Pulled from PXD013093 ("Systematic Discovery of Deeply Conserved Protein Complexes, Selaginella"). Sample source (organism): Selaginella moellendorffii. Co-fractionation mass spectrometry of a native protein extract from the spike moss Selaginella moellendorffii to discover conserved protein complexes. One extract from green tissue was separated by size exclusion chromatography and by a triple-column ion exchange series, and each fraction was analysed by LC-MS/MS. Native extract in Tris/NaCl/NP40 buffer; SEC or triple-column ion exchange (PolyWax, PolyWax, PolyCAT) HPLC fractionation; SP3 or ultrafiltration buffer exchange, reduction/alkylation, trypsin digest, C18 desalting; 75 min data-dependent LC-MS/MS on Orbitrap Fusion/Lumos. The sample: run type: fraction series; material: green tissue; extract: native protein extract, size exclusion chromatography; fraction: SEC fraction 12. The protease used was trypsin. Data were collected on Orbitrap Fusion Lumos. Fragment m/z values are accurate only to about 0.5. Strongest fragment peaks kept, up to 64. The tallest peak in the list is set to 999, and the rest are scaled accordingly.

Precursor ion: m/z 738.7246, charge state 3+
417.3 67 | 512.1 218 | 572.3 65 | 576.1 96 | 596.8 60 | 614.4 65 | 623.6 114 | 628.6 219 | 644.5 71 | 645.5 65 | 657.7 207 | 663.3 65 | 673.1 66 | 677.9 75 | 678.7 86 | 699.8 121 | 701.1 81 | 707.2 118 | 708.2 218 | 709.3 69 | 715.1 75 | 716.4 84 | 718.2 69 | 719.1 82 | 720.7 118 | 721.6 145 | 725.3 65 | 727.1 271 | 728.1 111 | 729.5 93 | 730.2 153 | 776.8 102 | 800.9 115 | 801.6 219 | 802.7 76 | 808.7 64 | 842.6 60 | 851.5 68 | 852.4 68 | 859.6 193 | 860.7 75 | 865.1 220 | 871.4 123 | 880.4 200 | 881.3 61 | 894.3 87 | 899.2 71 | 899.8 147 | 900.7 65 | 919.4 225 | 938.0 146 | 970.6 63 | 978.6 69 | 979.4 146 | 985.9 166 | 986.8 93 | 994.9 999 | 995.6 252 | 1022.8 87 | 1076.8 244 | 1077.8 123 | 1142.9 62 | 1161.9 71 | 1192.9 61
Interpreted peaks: 512.1 y9^2, 576.1 y10^2, 596.8 b10^2, 708.2 y12^2, 800.9 y13^2 or b14^2, 851.5 y14^2, 880.4 y15^2, 938.0 y16^2, 994.9 y17^2
Candidate: LINDGTWTYKPPTLDNLPR (0.99)
Elemental formula: C101H156N26O30; Theoretical neutral mass: 2213.1481 Da; Error: +1.8 ppm; Backbone bonds with an ion: 7 of 18; Neutral mass: 2213.152 Da; Order not fixed by the main ion series: T6-W7, T8-Y9, P11-R19